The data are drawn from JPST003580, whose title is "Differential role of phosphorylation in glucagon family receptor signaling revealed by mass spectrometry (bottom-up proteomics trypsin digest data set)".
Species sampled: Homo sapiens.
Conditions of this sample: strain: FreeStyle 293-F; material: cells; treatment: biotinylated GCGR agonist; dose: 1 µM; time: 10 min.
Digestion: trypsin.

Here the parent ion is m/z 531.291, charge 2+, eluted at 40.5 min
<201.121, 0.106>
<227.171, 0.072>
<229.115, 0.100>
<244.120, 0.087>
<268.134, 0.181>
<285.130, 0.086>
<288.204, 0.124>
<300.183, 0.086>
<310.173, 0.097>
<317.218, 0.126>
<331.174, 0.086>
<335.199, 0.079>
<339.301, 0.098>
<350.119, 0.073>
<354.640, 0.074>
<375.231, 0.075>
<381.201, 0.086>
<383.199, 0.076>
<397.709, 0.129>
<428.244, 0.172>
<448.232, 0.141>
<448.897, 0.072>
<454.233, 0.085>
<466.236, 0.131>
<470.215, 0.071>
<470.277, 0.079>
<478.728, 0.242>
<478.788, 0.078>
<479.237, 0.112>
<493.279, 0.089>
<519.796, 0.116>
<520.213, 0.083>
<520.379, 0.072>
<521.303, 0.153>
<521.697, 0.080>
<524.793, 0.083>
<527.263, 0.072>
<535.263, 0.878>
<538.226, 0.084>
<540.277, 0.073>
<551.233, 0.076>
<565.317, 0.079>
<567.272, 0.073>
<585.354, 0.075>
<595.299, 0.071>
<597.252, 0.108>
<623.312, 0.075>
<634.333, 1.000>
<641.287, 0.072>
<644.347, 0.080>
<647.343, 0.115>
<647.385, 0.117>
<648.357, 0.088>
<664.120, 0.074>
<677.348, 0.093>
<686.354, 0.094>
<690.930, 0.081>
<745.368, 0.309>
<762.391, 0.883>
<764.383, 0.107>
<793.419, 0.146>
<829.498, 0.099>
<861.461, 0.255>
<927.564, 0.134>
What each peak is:
* 288.204 = y2+
* 448.232 = y3+
* 535.263 = y4+
* 268.134 = y4++
* 634.333 = y5+
* 762.391 = y6+
* 861.461 = y7+
* 201.121 = b2+
* 428.244 = b4+
* 745.368 = y6-NH3+
Matches: {"SLVQVSC(cam)LR": "almost certain, 99%"}
Formula: C44H80N14O14S; Theoretical neutral mass: 1060.5699 Da; Cleavages seen: 6 of 8; Organism: Homo sapiens; Peptide ends: one end was not made by the enzyme